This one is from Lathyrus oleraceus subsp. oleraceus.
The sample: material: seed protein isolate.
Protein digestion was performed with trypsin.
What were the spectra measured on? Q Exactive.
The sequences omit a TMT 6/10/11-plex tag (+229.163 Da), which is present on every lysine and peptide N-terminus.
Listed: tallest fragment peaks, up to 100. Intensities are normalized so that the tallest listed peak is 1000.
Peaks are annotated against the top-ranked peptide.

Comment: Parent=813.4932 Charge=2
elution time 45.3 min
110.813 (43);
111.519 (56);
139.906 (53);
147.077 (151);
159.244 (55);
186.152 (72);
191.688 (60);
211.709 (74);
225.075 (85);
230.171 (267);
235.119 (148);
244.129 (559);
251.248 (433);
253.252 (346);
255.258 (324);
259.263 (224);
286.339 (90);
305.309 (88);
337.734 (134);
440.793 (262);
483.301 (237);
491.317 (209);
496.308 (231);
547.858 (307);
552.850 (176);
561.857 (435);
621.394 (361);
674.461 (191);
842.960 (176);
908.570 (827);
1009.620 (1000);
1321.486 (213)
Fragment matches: {"b5": 1009.620, "b4": 908.570, "y2": 244.129, "b6^2": 561.857, "cleaved tag": 230.171, "b5-H2O^2": 496.308, "b2": 674.461, "b6-H2O^2": 552.850, "y1": 147.077, "int. PH": 235.119}
Suggested sequence: SKPHTIFLPQ (toss-up, 50%) / SKPHTLFLPQ (toss-up, 50%)